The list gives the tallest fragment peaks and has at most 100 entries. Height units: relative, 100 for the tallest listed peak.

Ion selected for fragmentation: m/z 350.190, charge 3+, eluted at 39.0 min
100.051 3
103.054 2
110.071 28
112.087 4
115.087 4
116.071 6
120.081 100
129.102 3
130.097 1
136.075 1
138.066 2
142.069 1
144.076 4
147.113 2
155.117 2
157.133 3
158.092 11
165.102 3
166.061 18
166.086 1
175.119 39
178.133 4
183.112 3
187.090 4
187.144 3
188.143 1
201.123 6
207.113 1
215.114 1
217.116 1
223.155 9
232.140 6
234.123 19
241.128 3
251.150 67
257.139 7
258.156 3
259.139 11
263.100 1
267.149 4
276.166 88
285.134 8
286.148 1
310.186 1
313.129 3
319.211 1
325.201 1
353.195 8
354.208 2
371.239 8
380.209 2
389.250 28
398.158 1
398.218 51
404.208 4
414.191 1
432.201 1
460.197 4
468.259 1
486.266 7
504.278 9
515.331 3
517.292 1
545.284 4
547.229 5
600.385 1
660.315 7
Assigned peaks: y1 +R at 175.119; y2 +T at 276.166; y3 +L at 389.250; y4 +D at 504.278; b2 +LH at 251.150; b3 +F at 398.218; b4 +F at 545.284; b5 +D at 660.315; y1-NH3 at 158.092; y2-H2O at 258.156; y2-NH3 at 259.139; y3-H2O at 371.239; y4-H2O at 486.266; b3-H2O at 380.209; a2 at 223.155; a4 at 517.292; int(HF-CO) at 257.139; int(FD) at 263.100; int(HF) at 285.134; int(HFF) at 432.201; int(HFFD) at 547.229; immonium H at 110.071; immonium R-NH3 at 112.087; immonium F at 120.081
Possible sequences: {"LHFFDLTR": 0.99}
Monoisotopic mass: 1047.5502 Da
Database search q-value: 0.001
Observed mass: 1047.548 Da
Order not fixed by the main ion series: L1-H2

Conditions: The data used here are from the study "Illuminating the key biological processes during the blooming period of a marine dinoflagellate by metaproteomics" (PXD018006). Sample: Prorocentrum donghaiense. Recorded for this sample: material: cells (field phytoplankton); setting: coastal sea, dinoflagellate bloom area; extract: tryptic peptides, high-pH reversed-phase fraction. Protease: trypsin. Run on Q Exactive HF, fragmented with HCD.